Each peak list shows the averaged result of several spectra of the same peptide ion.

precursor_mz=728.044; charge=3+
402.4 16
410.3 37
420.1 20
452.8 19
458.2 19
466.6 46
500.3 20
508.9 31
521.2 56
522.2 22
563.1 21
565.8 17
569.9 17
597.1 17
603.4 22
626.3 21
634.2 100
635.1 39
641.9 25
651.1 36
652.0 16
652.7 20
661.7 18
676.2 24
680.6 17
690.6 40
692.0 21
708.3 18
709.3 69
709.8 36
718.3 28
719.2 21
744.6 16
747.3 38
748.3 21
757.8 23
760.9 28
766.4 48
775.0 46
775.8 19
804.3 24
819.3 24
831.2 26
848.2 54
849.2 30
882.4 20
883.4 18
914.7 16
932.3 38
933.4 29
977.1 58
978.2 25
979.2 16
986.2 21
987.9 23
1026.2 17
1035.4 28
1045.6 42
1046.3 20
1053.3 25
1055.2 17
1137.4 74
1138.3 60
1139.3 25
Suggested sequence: IPQSHIQQIC[+57.0215]ETILTSGEK
P(correct): 99%
Monoisotopic mass: 2181.1100 Da | Share of listed intensity explained: 47% | Bonds covered: 12 of 18 | Protein: Glutathione S-transferase LANCL1 (Lancl1, Q9QX69) | Order not fixed by the main ion series: P2-H5, S16-K19
Annotated peaks: y(4) = 420.1, b(8)(2+) = 466.6, y(5) = 521.2, y(5) isotope = 522.2, b(5) = 563.1, b(10)(2+) = 603.4, y(6) = 634.2, y(6) isotope = 635.1, b(6) = 676.2, y(18)(3+) = 690.6, b(12)(2+) = 718.3, y(7) = 747.3, y(7) isotope = 748.3, b(13)(2+) = 775.0, b(7) = 804.3, b(14)(2+) or y(8)-NH3 = 831.2, y(8) = 848.2, y(8) isotope = 849.2, b(8) = 932.3, b(8) isotope = 933.4, b(9) = 1045.6, y(10) = 1137.4, y(10) isotope = 1138.3

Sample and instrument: The material is from Rattus norvegicus. Peptide fragmentation: CID. Fragment m/z values are accurate only to about 0.5.